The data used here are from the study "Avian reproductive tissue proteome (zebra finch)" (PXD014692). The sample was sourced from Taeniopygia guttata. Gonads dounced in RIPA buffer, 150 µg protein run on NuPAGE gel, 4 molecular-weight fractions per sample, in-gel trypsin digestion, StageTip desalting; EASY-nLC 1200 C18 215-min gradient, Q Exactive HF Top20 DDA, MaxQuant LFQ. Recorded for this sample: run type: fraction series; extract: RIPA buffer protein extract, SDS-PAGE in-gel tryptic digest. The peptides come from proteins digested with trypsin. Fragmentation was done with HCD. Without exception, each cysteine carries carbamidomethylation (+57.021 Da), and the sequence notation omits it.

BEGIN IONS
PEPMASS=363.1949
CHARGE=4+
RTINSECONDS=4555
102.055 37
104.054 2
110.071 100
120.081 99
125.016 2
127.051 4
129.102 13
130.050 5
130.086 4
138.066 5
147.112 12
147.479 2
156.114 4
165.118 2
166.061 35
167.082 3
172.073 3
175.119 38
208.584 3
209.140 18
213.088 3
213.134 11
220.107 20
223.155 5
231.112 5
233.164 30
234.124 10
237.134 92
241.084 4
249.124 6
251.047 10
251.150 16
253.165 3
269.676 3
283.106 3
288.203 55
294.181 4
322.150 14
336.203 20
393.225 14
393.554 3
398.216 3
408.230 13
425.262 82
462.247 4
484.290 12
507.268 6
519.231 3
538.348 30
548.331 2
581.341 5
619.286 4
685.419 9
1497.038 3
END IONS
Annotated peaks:
- y1 +R, 175.119
- y2 +L, 288.203
- y3 +H, 425.262
- y3²⁺, 213.134
- y4 +L, 538.348
- y4²⁺, 269.676
- y5 +F, 685.419
- b2 +VH, 237.134
- b3 +V, 336.203
- b4 +G, 393.225
- b5 +N, 507.268
- b6-NH3, 619.286
- a2, 209.140
- internal GN, 172.073
- internal LH-CO, 223.155
- internal LH, 251.150
- internal FLH, 398.216
- E immonium, 102.055
- H immonium, 110.071
- F immonium, 120.081
Peptide call: VHVGNEEFLHLR
Match confidence: almost certain, 99%
Molecular formula: C65H100N20O18 | Theoretical neutral mass: 1448.7524 Da | Precursor mass error: -1.3 ppm | Backbone bonds with an ion: 9 of 11 | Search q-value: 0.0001 | Observed mass: 1448.750 Da